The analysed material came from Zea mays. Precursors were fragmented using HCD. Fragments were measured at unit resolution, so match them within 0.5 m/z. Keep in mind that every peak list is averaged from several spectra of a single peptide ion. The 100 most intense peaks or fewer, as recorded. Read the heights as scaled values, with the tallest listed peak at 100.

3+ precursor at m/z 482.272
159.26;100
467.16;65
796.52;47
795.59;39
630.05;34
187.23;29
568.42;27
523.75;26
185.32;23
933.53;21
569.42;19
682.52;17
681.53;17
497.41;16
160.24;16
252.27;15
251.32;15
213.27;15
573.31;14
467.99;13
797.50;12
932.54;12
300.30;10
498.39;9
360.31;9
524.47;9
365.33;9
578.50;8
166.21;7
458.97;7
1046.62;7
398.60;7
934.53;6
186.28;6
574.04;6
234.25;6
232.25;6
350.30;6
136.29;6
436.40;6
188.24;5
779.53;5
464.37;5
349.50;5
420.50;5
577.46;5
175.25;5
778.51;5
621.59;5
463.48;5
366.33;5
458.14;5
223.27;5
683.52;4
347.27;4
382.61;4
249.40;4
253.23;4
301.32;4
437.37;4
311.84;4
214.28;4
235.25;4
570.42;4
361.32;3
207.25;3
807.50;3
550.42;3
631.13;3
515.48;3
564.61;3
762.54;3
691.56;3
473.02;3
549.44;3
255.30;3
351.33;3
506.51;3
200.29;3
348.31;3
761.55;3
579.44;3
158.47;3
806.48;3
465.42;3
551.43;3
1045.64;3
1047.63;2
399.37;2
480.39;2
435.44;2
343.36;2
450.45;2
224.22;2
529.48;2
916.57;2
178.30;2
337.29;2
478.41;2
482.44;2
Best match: SVLVIHN(+0.98)IAHQGR (highly likely, 95%)
Share of listed intensity explained: 50%; Order not fixed by the main ion series: S1-V2
Peaks accounted for: 175.25 y1+; 232.25 y2+; 360.31 y3+; 497.41 y4+; 568.42 y5+; 681.53 y6+; 796.52 y7+; 933.53 y8+; 467.16 y8++; 1046.62 y9+; 523.75 y9++; 573.31 y10++; 630.05 y11++; 187.23 b2+; 300.30 b3+; 550.42 y5-H2O+; 159.26 a2+; 797.50 y7+ isotope; 934.53 y8+ isotope; 1047.63 y9+ isotope